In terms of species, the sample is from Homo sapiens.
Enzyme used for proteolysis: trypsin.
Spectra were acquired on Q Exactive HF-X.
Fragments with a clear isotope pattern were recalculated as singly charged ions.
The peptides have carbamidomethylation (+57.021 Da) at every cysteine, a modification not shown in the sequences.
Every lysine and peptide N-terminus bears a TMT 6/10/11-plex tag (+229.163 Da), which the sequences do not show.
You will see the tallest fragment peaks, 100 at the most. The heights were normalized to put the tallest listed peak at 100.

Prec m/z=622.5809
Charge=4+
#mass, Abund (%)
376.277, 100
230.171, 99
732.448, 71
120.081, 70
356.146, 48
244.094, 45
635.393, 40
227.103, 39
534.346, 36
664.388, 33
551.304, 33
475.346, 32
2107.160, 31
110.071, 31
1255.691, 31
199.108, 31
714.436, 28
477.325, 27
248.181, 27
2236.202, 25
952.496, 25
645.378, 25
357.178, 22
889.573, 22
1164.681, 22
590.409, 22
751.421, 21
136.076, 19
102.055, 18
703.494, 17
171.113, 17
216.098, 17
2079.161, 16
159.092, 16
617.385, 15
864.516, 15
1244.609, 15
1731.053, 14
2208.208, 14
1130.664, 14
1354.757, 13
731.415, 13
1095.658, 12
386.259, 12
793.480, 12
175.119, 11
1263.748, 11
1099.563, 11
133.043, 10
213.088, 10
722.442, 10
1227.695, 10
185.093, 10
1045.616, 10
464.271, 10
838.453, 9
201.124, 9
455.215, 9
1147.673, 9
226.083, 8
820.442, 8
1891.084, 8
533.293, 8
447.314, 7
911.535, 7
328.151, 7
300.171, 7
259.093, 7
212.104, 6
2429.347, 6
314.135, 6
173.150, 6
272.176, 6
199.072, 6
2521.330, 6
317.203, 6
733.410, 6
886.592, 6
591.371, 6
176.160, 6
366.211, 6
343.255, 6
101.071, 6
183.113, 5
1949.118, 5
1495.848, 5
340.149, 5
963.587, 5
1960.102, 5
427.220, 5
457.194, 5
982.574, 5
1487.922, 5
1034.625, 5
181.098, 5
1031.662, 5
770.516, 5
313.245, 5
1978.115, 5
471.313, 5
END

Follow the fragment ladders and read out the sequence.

Precursor: m/z 622.5809; charge: 4+; neutral mass: 2486.294 Da.

In the y series, reading runs from the C-terminus and begins at water plus a proton (19.018):
y1 376.277: +357.259 = K(+229.16)
y2 477.325: +101.048 = T
y3 534.346: +57.021 = G
y4 635.393: +101.047 = T
y5 732.448: +97.055 = P
Step from the last y ion to MH+: 1754.85 = a stretch of undetermined residues

The b ions, taken from the N-terminus, build up from a proton (1.007):
b1 317.203: +316.196 = S with the terminal +229.16
b2 464.271: +147.068 = F
b3 551.304: +87.033 = S
b4 664.388: +113.084 = L/I
b5 751.421: +87.033 = S
b6 838.453: +87.032 = S
b7 952.496: +114.043 = N
b8 1099.563: +147.067 = F

Between the cleavages of b 1099.563 and y 732.448, by the precursor mass: 656.30 = a stretch of undetermined residues

Together the steps give SFSLSSNF(656.30 Da)PTGTK, with each open stretch written as its mass. Each L may be isoleucine.

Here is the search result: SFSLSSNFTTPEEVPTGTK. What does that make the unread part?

TTPEEV weighs 656.302, for the gap of 656.30.
The whole peptide comes to 2486.295 Da, against 2486.294 measured.

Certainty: almost certain
Ions assigned:
- y1+, 376.277
- whole tag, 230.171
- y5+, 732.448
- imm. F, 120.081
- int. PEE, 356.146
- y4+, 635.393
- y3+, 534.346
- b4+, 664.388
- b3+, 551.304
- y5-H2O+, 714.436
- y2+, 477.325
- b7+, 952.496
- int. PTGT, 357.178
- b5+, 751.421
- imm. E, 102.055
- y4-H2O+, 617.385
- b8+, 1099.563
- b2+, 464.271
- b6+, 838.453
- int. PEEV, 455.215
- b6-H2O+, 820.442
- b3-H2O+, 533.293
- int. TPE, 328.151
- b1+, 317.203
- b5-H2O+, 733.410
- int. EVPT, 427.220
- int. TPEE, 457.194